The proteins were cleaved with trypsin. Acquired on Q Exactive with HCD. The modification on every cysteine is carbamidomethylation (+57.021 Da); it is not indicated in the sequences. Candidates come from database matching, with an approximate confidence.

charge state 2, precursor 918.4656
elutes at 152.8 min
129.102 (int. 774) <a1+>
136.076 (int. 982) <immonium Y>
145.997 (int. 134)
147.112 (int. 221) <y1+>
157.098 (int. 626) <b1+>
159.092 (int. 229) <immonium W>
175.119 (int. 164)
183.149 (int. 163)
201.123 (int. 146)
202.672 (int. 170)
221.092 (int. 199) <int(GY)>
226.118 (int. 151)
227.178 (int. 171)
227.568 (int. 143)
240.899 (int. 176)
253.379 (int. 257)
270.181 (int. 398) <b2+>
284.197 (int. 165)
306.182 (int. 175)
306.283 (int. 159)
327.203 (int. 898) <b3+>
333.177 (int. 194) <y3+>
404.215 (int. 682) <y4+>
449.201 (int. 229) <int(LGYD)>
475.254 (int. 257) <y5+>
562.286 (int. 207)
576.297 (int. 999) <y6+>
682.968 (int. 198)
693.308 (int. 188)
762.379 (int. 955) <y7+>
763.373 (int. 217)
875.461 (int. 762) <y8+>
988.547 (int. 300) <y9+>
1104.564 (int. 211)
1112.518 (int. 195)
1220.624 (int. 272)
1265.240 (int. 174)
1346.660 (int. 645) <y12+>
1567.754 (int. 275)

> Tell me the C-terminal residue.
Lysine (K)

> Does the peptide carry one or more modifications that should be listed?
Yep: carbamylation on the N-terminus.

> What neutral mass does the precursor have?
The calculation (m/z − 1.00728) × 2 returns 1834.917 Da.

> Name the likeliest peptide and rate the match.
[+43.0058]-LLGYDQDLLWTAAGEK
Assignment confidence: good

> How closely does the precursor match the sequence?
The mass error is +3.5 ppm, as the calculated m/z is 918.4623.